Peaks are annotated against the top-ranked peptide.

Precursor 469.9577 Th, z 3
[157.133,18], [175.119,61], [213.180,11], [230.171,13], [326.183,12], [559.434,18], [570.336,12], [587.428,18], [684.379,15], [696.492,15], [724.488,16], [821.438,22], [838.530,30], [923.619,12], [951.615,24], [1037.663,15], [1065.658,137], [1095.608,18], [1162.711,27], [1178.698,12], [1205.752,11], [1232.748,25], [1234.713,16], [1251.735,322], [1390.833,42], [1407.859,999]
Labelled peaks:
175.12 y1
570.34 y5
684.38 y6
821.44 y7
587.43 b1
724.49 b2
838.53 b3
951.62 b4
1065.66 b5
1162.71 b6
326.18 y3-NH3
559.43 a1
696.49 a2
923.62 a4
1037.66 a5
1407.86 prec
230.17 whole tag
Matches:
1) [TMT6plex]-K[TMT6plex]HNLNPAR: 99%
PTMs: a TMT 6/10/11-plex tag on the N-terminus and a TMT 6/10/11-plex tag on K1
Calculated monoisotopic mass: 1406.8512 Da
Mass error: +0.0 ppm
Explained intensity: 75%
Backbone bonds with an ion: 7 of 7
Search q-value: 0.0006
Residues whose order the peaks leave open: none

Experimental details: Organism of origin: Homo sapiens. The sample: material: esophageal biopsy; multiplexed: Barrett's esophagus, paired adjacent normal and non-Barrett's control biopsies. Cleavage enzyme: trypsin. The mass spectrometer was Q Exactive HF-X. Multiply charged fragments may be listed at their singly charged m/z, since the data were charge-deconvoluted.